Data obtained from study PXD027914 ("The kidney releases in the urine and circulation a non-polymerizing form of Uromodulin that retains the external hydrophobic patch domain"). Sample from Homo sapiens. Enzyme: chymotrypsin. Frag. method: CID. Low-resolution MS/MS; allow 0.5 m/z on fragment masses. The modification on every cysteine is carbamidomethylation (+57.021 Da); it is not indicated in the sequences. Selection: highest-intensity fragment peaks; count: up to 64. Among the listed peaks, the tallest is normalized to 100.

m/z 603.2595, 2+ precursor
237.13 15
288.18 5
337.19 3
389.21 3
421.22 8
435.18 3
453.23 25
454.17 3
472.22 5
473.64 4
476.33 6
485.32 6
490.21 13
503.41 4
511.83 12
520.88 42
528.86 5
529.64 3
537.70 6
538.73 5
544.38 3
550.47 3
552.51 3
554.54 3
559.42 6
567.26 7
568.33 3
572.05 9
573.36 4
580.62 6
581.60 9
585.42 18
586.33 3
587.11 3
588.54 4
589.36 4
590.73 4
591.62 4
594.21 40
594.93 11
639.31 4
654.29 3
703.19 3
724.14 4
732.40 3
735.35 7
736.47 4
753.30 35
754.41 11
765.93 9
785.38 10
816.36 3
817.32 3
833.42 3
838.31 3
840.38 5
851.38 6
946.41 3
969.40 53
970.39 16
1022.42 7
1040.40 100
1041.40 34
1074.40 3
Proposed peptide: EPQPDWSEAF
Confidence: 99%
Formula: C55H72N12O19
Share of listed intensity explained: 57%
Bonds covered: 6 of 9
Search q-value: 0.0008
Organism: Homo sapiens
Measured neutral mass: 1204.504 Da
Termini: one end was not made by the enzyme
Stretches of unproven order: E1-Q3, P4-D5
Labelled peaks: 237.13 y2, 337.19 b3-18, 453.23 y4, 454.17 y4 iso1, 567.26 b5, 568.33 b5 iso1, 594.21 p-18^2+, 639.31 y5, 735.35 b6-18, 736.47 b6-18 iso1, 753.30 b6, 833.42 y7-18, 840.38 b7, 851.38 y7, 969.40 b8, 970.39 b8 iso1, 1022.42 b9-18, 1040.40 b9, 1041.40 b9 iso1